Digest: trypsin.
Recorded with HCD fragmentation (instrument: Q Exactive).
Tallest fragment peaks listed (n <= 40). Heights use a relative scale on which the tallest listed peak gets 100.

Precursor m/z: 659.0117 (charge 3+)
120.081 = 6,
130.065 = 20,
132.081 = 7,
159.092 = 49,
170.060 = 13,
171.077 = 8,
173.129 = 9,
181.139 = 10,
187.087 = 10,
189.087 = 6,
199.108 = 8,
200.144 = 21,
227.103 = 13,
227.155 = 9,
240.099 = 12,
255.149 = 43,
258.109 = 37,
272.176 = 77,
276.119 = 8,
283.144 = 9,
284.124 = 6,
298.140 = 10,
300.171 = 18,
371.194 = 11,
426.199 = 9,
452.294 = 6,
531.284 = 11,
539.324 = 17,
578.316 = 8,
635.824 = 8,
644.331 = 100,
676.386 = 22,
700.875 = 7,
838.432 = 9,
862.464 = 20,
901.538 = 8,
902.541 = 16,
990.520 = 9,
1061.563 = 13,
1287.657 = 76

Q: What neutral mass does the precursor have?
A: 1974.013 Da. Working: subtract the proton mass 1.00728 from the m/z, then multiply by 3.

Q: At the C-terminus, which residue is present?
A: Arginine, written R.

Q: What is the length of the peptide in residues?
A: 17 residues long.

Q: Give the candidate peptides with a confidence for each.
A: WLSTSIPEAQWHSSLAR(+6.02)
Posterior probability: 99%

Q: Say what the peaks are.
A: {"y(1)": 181.139, "y(4)": 452.294, "y(5)": 539.324, "y(6)": 676.386, "y(7)": 862.464, "y(8)": 990.520, "y(9)": 1061.563, "y(9)++": 531.284, "y(11)": 1287.657, "y(11)++": 644.331, "y(12)++": 700.875, "y(15)++": 838.432, "b(2)": 300.171, "y(11)-NH3++": 635.824, "a(2)": 272.176, "int(ST-H2O)": 171.077, "int(ST)": 189.087, "int(PE-CO)": 199.108, "int(PE)": 227.103, "int(STS-H2O)": 258.109, "int(STS)": 276.119, "int(PEA)": 298.140, "int(PEAQ)": 426.199, "Imm-W": 159.092}

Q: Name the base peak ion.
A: Peak m/z 644.331 -> y(11)++: the last 11 residues (PEAQWHSSLAR), charge 2+.

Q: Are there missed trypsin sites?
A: Missed cleavages: none.